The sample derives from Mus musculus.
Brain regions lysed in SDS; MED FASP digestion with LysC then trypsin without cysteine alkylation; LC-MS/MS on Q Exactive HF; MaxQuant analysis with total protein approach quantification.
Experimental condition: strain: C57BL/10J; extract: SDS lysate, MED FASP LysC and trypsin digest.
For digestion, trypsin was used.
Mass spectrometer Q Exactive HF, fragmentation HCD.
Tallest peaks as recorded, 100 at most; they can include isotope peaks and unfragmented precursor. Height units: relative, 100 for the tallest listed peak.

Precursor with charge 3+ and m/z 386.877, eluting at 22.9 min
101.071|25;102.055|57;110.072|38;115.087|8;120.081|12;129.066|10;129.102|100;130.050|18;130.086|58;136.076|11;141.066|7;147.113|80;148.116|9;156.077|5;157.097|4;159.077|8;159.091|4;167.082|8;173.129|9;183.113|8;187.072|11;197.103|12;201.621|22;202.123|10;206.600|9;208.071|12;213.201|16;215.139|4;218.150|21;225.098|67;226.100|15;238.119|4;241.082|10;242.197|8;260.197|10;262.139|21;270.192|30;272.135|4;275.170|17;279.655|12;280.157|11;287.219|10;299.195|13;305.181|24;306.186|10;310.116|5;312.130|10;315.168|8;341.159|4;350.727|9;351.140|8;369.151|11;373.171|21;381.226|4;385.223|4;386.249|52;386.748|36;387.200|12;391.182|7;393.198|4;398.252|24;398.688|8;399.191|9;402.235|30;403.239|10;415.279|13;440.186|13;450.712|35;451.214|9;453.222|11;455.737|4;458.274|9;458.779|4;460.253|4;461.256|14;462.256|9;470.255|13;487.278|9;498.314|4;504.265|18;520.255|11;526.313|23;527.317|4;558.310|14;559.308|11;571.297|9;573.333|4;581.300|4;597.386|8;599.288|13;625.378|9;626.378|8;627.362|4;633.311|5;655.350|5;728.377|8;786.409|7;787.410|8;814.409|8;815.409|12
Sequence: RLQQELEDK - firm, 99%
Modifications: none; Formula: C48H83N15O18; Calculated mass: 1157.6041 Da; Intensity explained: 34%; Species: Mus musculus; Neutral mass: 1157.609 Da
Peak assignments: 101.071 -> imm(Q), 102.055 -> imm(E), 129.102 -> y1-18, 130.086 -> y1-17, 147.113 -> y1, 148.116 -> y1 M+1, 242.197 -> a2, 262.139 -> y2, 270.192 -> b2, 373.171 -> y3-18, 381.226 -> b3-17, 391.182 -> y3, 398.252 -> b3, 498.314 -> a4, 504.265 -> y4, 526.313 -> b4, 527.317 -> b4 M+1, 633.311 -> y5, 655.350 -> b5